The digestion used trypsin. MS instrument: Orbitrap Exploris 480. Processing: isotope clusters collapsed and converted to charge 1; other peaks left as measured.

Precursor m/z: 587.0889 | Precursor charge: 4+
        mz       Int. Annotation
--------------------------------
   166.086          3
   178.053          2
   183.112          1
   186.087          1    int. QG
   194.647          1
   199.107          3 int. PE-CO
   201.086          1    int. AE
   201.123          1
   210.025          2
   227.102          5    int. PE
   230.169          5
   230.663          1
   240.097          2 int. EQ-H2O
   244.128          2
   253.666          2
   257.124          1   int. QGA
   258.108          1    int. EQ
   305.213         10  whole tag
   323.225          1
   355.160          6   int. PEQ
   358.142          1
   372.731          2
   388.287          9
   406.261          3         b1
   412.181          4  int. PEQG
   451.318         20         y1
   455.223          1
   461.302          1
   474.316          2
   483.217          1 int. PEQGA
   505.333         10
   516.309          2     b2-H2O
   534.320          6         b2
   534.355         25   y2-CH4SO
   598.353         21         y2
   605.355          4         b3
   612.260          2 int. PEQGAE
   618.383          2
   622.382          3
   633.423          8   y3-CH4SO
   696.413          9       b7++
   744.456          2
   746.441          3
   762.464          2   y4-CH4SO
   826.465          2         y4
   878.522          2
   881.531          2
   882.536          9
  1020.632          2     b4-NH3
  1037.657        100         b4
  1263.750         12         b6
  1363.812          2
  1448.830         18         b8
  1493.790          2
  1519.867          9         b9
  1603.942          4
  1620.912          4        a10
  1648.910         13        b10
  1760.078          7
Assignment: [TMTpro]-TQAK[TMTpro]PEQGAEVM[Oxidation]K[TMTpro] (99%)
PTMs: a TMTpro tag on the N-terminus, a TMTpro tag on K4, oxidation on M12 and a TMTpro tag on K13
Precursor error: +1.0 ppm
Cleavages seen: 11 of 12
Order not fixed by the main ion series: P5-E6